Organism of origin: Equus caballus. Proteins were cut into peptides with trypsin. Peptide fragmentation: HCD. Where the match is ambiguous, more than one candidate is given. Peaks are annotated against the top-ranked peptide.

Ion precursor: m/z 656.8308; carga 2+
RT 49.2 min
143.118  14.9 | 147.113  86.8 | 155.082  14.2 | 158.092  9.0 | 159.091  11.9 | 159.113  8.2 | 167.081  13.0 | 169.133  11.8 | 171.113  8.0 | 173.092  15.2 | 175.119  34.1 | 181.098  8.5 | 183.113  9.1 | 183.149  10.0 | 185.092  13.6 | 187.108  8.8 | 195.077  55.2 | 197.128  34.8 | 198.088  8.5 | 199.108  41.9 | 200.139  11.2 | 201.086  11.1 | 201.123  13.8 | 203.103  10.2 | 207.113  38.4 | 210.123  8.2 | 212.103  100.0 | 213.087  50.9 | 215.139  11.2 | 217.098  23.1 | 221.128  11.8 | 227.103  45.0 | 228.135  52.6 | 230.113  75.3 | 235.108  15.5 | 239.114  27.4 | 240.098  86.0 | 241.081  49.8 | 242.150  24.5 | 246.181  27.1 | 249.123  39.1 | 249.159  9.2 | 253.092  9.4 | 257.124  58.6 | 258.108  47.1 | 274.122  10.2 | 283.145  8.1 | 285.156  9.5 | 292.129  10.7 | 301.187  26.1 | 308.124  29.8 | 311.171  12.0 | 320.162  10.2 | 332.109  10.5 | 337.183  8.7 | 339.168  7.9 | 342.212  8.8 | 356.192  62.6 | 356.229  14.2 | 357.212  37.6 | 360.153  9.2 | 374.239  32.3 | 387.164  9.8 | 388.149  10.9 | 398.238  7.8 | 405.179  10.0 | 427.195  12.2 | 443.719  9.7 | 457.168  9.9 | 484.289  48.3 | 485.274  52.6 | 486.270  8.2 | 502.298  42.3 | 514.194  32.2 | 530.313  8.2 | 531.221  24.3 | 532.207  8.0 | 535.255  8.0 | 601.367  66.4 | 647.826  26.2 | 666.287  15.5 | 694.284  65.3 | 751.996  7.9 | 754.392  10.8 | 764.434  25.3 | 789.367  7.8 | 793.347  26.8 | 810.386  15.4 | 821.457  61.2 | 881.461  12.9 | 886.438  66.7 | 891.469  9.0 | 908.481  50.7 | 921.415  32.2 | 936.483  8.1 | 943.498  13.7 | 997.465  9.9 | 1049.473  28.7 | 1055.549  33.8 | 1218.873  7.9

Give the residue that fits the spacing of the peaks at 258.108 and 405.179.
The match is phenylalanine (F): gap 147.071, residue mass 147.068.

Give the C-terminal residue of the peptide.
Residue: lysine (K).

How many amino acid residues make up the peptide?
11 residues long.

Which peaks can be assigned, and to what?
y1 = 147.113, VQ-CO internal = 200.139, FS-CO internal = 207.113, FS-H2O internal = 217.098, VQ internal = 228.135, a2 = 230.113, FS internal = 235.108, b2-H2O = 240.098, b2-NH3 = 241.081, y2 = 246.181, QQ internal = 257.124, b2 = 258.108, FSG internal = 292.129, y5²⁺ = 301.187, SGY internal = 308.124, GYV internal = 320.162, VQQ internal = 356.192, y3-H2O = 356.229, y3-NH3 = 357.212, y3 = 374.239, b3-H2O = 387.164, b3-NH3 = 388.149, b3 = 405.179, y4-H2O = 484.289, y4-NH3 = 485.274, y4 = 502.298, b5-H2O = 531.221, b5-NH3 = 532.207, y5 = 601.367, precursor-H2O²⁺ = 647.826, b6-H2O = 694.284, y6 = 764.434, b7-H2O = 793.347, y7 = 821.457, y8-NH3 = 891.469, y8 = 908.481, b8-H2O = 921.415, b9-H2O = 1049.473, y9 = 1055.549

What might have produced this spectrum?
QEFSGYVQQVK [0.99]

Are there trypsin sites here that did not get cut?
There are none.